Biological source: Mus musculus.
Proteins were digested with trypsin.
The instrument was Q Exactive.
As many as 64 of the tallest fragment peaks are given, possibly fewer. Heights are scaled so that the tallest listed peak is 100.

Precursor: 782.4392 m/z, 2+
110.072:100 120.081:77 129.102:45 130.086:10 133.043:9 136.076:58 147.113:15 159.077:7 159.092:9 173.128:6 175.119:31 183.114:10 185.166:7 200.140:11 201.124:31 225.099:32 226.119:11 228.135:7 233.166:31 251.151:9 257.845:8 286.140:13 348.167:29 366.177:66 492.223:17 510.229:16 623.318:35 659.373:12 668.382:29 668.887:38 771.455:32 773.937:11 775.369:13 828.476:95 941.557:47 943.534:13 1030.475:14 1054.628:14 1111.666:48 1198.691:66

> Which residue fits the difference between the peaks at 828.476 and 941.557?
The spacing of 113.081 matches leucine or isoleucine (L/I), whose residue mass is 113.084.

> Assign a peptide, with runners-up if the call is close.
DIHSGLIGPLLIC[Carbamidomethyl]R
Assignment confidence: 99%
Lower-ranked matches: none found

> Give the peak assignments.
110.072 [imm. H] | 133.043 [imm. C(cam)] | 175.119 [y1] | 201.124 [a2] | 225.099 [int HS] | 251.151 [int IH] | 348.167 [b3-H2O] | 366.177 [b3] | 492.223 [b5-H2O] | 510.229 [b5] | 623.318 [b6] | 659.373 [y12-H2O^2+] | 668.382 [y12^2+] | 668.887 [y12^2+ isotope] | 771.455 [y6] | 828.476 [y7] | 941.557 [y8] | 1111.666 [y10] | 1198.691 [y11]

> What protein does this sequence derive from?
Coagulation factor V (F5, O88783), residues 1699 to 1712.

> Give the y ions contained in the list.
y1, y6, y7, y8, y10, y11 and y12.

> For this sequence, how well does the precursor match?
Error in ppm: +2.3 (calculated m/z 782.4374).

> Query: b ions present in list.
b3, b5 and b6.